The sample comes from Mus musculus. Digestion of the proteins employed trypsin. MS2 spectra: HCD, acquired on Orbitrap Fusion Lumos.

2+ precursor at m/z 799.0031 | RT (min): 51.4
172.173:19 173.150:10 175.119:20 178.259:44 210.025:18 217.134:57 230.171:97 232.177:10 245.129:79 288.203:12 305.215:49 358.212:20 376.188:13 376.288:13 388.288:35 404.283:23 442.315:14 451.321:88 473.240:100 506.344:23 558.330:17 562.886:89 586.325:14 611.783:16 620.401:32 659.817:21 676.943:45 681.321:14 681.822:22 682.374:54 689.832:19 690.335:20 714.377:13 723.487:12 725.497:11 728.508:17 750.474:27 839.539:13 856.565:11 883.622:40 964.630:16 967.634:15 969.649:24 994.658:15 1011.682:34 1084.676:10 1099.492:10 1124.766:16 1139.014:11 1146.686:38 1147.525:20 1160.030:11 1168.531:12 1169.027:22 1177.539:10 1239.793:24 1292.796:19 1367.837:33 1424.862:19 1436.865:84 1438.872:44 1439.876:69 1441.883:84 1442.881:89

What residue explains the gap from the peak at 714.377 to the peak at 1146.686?
It works out to 432.309, which fits lysine (K) with a TMTpro tag (residue mass 432.302).

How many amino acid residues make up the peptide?
The peptide is 8 residues long.

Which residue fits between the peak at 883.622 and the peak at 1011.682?
That is a gap of 128.060, so it matches glutamine (Q) (residue mass 128.059).

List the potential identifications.
PFLDIQK(+304.21)K(+304.21), 0.99

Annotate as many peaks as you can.
473.240	b4
562.886	y4 2+
451.321	y1
245.129	b2
217.134	a2
305.215	whole tag
676.943	y6 2+
883.622	y2
1146.686	b7
1011.682	y3
620.401	y5 2+
750.474	y7 2+
1239.793	y5
358.212	b3
558.330	a5
1124.766	y4
994.658	y3-NH3
586.325	b5
376.188	int. FLD
714.377	b6

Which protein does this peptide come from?
NADH dehydrogenase [ubiquinone] iron-sulfur protein 5 (Ndufs5, Q99LY9), residues 2 to 9.

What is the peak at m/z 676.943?
m/z 676.943 represents y6 2+, namely the last 6 residues (LDIQKK), charge 2+.

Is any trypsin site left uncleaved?
1, C-terminal to K7.